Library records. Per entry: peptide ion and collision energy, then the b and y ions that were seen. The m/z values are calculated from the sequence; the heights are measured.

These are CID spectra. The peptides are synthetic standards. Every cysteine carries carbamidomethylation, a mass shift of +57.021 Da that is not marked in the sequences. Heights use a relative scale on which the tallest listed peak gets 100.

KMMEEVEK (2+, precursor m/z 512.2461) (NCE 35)
260.14 | 2 = b2
276.16 | 2 = y2
375.22 | 5 = y3
391.18 | 2 = b3
448.20 | 2 = y7++
504.27 | 100 = y4
520.23 | 1 = b4
633.31 | 5 = y5
649.27 | 3 = b5
748.34 | 3 = b6
764.35 | 31 = y6
877.38 | 8 = b7
895.39 | 48 = y7

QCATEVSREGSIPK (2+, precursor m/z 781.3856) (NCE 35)
244.17 | 48 = y2
289.10 | 2 = b2
357.25 | 6 = y3
360.13 | 4 = b3
444.28 | 4 = y4
466.72 | 2 = b8++
486.78 | 2 = y9++
501.30 | 16 = y5
551.30 | 4 = y10++
601.82 | 10 = y11++
603.26 | 6 = b11++
630.35 | 4 = y6
637.34 | 6 = y12++
689.29 | 20 = b6
708.33 | 20 = b13++
717.36 | 40 = y13++
786.45 | 4 = y7
873.48 | 22 = y8
932.43 | 6 = b8
972.55 | 14 = y9
1061.47 | 10 = b9
1101.59 | 8 = y10
1202.64 | 8 = y11
1205.52 | 12 = b11
1273.67 | 14 = y12
1318.61 | 100 = b12

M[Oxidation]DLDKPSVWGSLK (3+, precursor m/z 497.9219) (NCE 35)
263.07 | 25 = b2
295.67 | 31 = y5++
376.15 | 31 = b3
404.25 | 50 = y4
437.25 | 44 = y8++
451.72 | 25 = b8++
501.29 | 6 = y9++
544.76 | 6 = b9++
558.81 | 75 = y10++
590.33 | 100 = y5
615.35 | 94 = y11++
673.33 | 94 = b12++
689.40 | 12 = y6
776.43 | 12 = y7
873.48 | 31 = y8
902.43 | 12 = b8

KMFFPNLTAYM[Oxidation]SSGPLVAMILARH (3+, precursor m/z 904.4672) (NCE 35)
312.18 | 4 = y2
326.17 | 1 = b5++
370.72 | 1 = y6++
383.21 | 13 = y3
406.23 | 3 = y7++
407.21 | 7 = b3
455.77 | 5 = y8++
490.26 | 3 = b8++
496.30 | 23 = y4
512.31 | 3 = y9++
525.78 | 21 = b9++
554.28 | 27 = b4
560.84 | 8 = y10++
589.35 | 15 = y11++
607.31 | 4 = b10++
609.38 | 27 = y5
632.86 | 5 = y12++
651.33 | 4 = b5
676.38 | 8 = y13++
680.83 | 4 = b11++
724.34 | 7 = b12++
740.42 | 40 = y6
749.90 | 32 = y14++
765.38 | 7 = b6
767.86 | 5 = b13++
796.37 | 5 = b14++
811.46 | 73 = y7
831.43 | 15 = y15++
844.89 | 5 = b15++
866.95 | 8 = y16++
878.46 | 24 = b7
910.53 | 13 = y8
917.47 | 16 = y17++
950.97 | 11 = b17++
974.01 | 4 = y18++
979.51 | 15 = b8
986.49 | 17 = b18++
1023.61 | 11 = y9
1031.03 | 8 = y19++
1050.54 | 15 = b9
1052.01 | 16 = b19++
1079.56 | 100 = y20++
1108.55 | 5 = b20++
1120.67 | 27 = y10
1153.10 | 5 = y21++
1165.09 | 3 = b21++
1177.69 | 20 = y11
1200.61 | 4 = b22++
1213.61 | 12 = b10
1226.63 | 47 = y22++
1264.72 | 12 = y12
1278.66 | 71 = b23++
1292.15 | 37 = y23++
1351.75 | 11 = y13
1360.64 | 7 = b11
1447.67 | 4 = b12
1498.79 | 3 = y14
1534.71 | 4 = b13
1591.73 | 7 = b14

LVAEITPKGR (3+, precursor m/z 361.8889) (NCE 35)
213.16 | 12 = b2
336.21 | 1 = y6++
400.73 | 2 = y7++
436.25 | 100 = y8++
485.79 | 6 = y9++

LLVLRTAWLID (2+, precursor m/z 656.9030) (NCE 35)
227.18 | 6 = b2
247.13 | 9 = y2
326.24 | 2 = b3
360.21 | 7 = y3
439.33 | 1 = b4
477.30 | 11 = b8++
533.84 | 78 = b9++
543.82 | 2 = y9++
546.29 | 22 = y4
590.38 | 100 = b10++
595.43 | 7 = b5
696.48 | 2 = b6
718.38 | 3 = y6
767.51 | 35 = b7
874.48 | 3 = y7
953.59 | 36 = b8
987.56 | 5 = y8
1066.68 | 54 = b9
1086.63 | 6 = y9

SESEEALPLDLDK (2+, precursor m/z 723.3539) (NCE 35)
217.08 | 2 = b2
262.14 | 1 = y2
375.22 | 2 = y3
433.16 | 2 = b4
490.25 | 4 = y4
562.20 | 4 = b5
603.33 | 1 = y5
615.32 | 19 = y11++
633.24 | 11 = b6
700.39 | 100 = y6
746.32 | 24 = b7
813.47 | 30 = y7
884.51 | 20 = y8
956.46 | 3 = b9
1013.55 | 12 = y9
1071.48 | 3 = b10
1142.59 | 3 = y10
1184.57 | 3 = b11
1229.63 | 11 = y11
1299.60 | 2 = b12

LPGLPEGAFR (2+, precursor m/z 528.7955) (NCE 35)
211.14 | 3 = b2
268.17 | 33 = b3
322.19 | 1 = y2
338.67 | 10 = y6++
381.25 | 29 = b4
395.22 | 1 = y7++
450.25 | 6 = y4
472.25 | 76 = y9++
579.29 | 3 = y5
607.34 | 2 = b6
676.34 | 100 = y6
789.43 | 3 = y7
846.45 | 18 = y8
943.50 | 3 = y9

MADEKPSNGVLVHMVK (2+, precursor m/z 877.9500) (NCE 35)
318.11 | 5 = b3
377.22 | 2 = y3
447.15 | 20 = b4
498.79 | 3 = y9++
514.28 | 16 = y4
515.24 | 5 = b10++
575.25 | 10 = b5
590.83 | 3 = y11++
613.35 | 7 = y5
621.31 | 1 = b12++
654.88 | 16 = y12++
689.84 | 18 = b13++
719.40 | 45 = y13++
726.43 | 7 = y6
755.36 | 25 = b14++
759.33 | 1 = b7
776.91 | 10 = y14++
804.90 | 42 = b15++
812.43 | 4 = y15++
825.50 | 2 = y7
996.57 | 2 = y9
1029.47 | 3 = b10
1083.60 | 5 = y10
1142.55 | 6 = b11
1180.65 | 100 = y11
1241.62 | 16 = b12
1308.75 | 3 = y12
1378.68 | 7 = b13
1509.72 | 2 = b14

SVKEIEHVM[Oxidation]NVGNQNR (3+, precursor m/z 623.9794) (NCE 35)
187.11 | 3 = b2
289.16 | 1 = y2
315.20 | 1 = b3
412.22 | 16 = b7++
417.22 | 3 = y3
444.25 | 9 = b4
461.75 | 12 = b8++
474.72 | 4 = y8++
524.25 | 10 = y9++
531.26 | 10 = y4
535.27 | 6 = b9++
557.33 | 9 = b5
588.28 | 74 = y5
592.29 | 28 = b10++
641.83 | 16 = b11++
657.30 | 10 = y11++
670.34 | 3 = b12++
686.37 | 4 = b6
687.35 | 13 = y6
713.85 | 32 = y12++
727.36 | 1 = b13++
778.37 | 75 = y13++
791.39 | 4 = b14++
801.40 | 26 = y7
823.43 | 14 = b7
842.42 | 100 = y14++
848.41 | 4 = b15++
922.50 | 4 = b8
948.43 | 17 = y8
1047.50 | 4 = y9

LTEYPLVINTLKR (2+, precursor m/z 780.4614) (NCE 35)
303.21 | 1 = y2
344.18 | 5 = b3
416.30 | 1 = y3
478.82 | 6 = y8++
507.24 | 5 = b4
517.35 | 3 = y4
527.34 | 25 = y9++
604.30 | 2 = b5
608.87 | 30 = y10++
631.39 | 12 = y5
673.40 | 18 = y11++
717.38 | 5 = b6
723.92 | 13 = y12++
744.47 | 27 = y6
816.45 | 5 = b7
843.54 | 13 = y7
929.53 | 3 = b8
956.63 | 7 = y8
1043.58 | 1 = b9
1053.68 | 100 = y9
1144.62 | 1 = b10
1216.74 | 7 = y10
1257.71 | 2 = b11
1345.78 | 4 = y11
1385.80 | 2 = b12

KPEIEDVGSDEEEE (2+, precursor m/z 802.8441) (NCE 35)
277.10 | 6 = y2
355.20 | 3 = b3
406.15 | 4 = y3
468.28 | 14 = b4
535.19 | 6 = y4
597.32 | 23 = b5
600.27 | 7 = b11++
650.22 | 11 = y5
664.80 | 27 = b12++
712.35 | 34 = b6
729.32 | 100 = b13++
737.25 | 9 = y6
794.27 | 12 = y7
811.42 | 78 = b7
868.44 | 22 = b8
893.34 | 24 = y8
955.47 | 29 = b9
1008.36 | 15 = y9
1070.50 | 29 = b10
1137.41 | 9 = y10
1199.54 | 38 = b11
1250.49 | 2 = y11
1328.59 | 59 = b12
1379.53 | 2 = y12
1457.63 | 10 = b13

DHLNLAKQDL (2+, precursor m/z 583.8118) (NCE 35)
247.13 | 3 = y2
253.09 | 22 = b2
366.18 | 19 = b3
375.19 | 5 = y3
396.72 | 2 = b7++
460.75 | 11 = b8++
480.22 | 7 = b4
503.28 | 13 = y4
518.26 | 73 = b9++
526.30 | 23 = y9++
574.32 | 100 = y5
593.30 | 12 = b5
664.34 | 17 = b6
687.40 | 6 = y6
792.44 | 13 = b7
801.45 | 19 = y7
914.53 | 18 = y8
920.49 | 6 = b8
1035.52 | 2 = b9

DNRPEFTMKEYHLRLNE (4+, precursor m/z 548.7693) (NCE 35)
261.15 | 2 = y6+++
262.10 | 2 = y2
306.64 | 4 = b5++
358.52 | 2 = y8+++
373.85 | 2 = b9+++
375.19 | 2 = y3
380.17 | 4 = b6++
386.18 | 9 = b3
391.22 | 11 = y6++
416.86 | 2 = b10+++
430.70 | 9 = b7++
444.90 | 6 = y10+++
471.22 | 4 = b11+++
472.75 | 100 = y7++
478.58 | 28 = y11+++
483.23 | 9 = b4
496.22 | 11 = b8++
516.90 | 45 = b12+++
527.60 | 79 = y12+++
531.29 | 57 = y4
537.27 | 53 = y8++
560.27 | 4 = b9++
570.62 | 2 = y13+++
601.32 | 34 = y9++
602.97 | 15 = y14+++
606.63 | 15 = b14+++
612.27 | 45 = b5
624.79 | 55 = b10++
644.37 | 83 = y5
655.00 | 19 = y15+++
666.84 | 47 = y10++
682.34 | 74 = b16+++
693.01 | 15 = y16+++
706.32 | 15 = b11++
717.36 | 55 = y11++
759.34 | 15 = b6
774.85 | 9 = b12++
781.43 | 6 = y6
790.90 | 9 = y12++
855.42 | 2 = y13++
860.39 | 6 = b7
944.49 | 2 = y7
991.43 | 6 = b8